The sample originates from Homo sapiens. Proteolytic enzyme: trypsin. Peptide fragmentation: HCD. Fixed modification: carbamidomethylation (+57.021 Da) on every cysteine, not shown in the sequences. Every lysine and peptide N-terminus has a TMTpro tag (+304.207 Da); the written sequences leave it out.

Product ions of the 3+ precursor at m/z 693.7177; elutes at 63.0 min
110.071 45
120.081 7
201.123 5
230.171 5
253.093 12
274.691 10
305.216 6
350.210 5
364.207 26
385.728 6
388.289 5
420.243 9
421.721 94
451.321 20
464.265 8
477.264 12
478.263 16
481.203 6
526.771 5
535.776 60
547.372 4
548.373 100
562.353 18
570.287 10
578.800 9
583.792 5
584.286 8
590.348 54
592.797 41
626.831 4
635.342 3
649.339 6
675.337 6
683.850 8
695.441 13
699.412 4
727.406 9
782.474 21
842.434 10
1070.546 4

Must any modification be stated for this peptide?
Yes. To be listed: deamidation on N1.

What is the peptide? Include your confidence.
N(deam)GIHDLDNISFPK - almost certain

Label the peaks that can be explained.
y(2)	548.373
b(5) 2+	421.721
b(7) 2+	535.776
b(3)	590.348
immonium H	110.071
b(8) 2+	592.797
b(4) 2+	364.207
y(4)	782.474
y(1)	451.321
a(3)	562.353
b(6) 2+	478.263
y(3)	695.441
b(2)	477.264
int. HD	253.093
b(5)	842.434
y(2) 2+	274.691
b(1)	420.243
b(4)	727.406
b(8)-NH3 2+	584.286
b(10)-H2O 2+	683.850
immonium F	120.081
b(9) 2+	649.339
int. HDLD	481.203
tag ion	305.216
b(8)-H2O 2+	583.792
b(7)-H2O 2+	526.771
int. IS	201.123
b(7)	1070.546
a(4)	699.412